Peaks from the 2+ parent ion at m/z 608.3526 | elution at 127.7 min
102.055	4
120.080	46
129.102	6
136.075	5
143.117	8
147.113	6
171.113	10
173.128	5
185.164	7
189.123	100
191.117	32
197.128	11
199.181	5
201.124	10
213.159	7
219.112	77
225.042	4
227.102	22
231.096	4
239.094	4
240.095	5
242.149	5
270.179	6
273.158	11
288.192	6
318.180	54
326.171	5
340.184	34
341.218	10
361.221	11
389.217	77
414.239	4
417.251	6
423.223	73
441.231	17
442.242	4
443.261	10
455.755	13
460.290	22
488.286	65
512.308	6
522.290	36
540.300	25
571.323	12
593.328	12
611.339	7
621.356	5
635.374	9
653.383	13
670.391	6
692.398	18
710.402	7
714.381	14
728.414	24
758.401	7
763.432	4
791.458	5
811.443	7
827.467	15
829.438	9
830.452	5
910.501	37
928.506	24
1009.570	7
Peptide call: FAVAVPELTVLG - 0.99
Modified residues: none
Formula: C58H94N12O16
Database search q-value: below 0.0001
Neutral mass: 1214.691 Da
Stretches of unproven order: F1-A2, P6-E7, L11-G12
Peak identities: 189.123 -> y2, 389.217 -> b4, 219.112 -> b2, 488.286 -> b5, 318.180 -> b3, 120.080 -> immonium F, 910.501 -> b9-H2O, 340.184 -> int. PEL, 191.117 -> a2, 540.300 -> int. PELTV, 928.506 -> b9, 728.414 -> y7, 227.102 -> int. PE, 460.290 -> a5, 441.231 -> int. PELT, 827.467 -> b8, 714.381 -> b7, 653.383 -> int. PELTVL, 197.128 -> int. VP, 361.221 -> a4, 201.124 -> int. TV, 341.218 -> int. AVAV, 171.113 -> y2-H2O, 185.164 -> int. VL-CO, 213.159 -> int. VL, 710.402 -> y7-H2O, 1009.570 -> b10-H2O, 270.179 -> y3-H2O, 288.192 -> y3, 326.171 -> int. VPE, 173.128 -> int. TV-CO, 242.149 -> int. AVA, 102.055 -> immonium E

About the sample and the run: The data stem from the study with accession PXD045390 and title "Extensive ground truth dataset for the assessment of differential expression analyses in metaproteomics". Cleavage enzyme: trypsin. Tandem mass spectra were obtained on Orbitrap Exploris 480 by means of HCD fragmentation.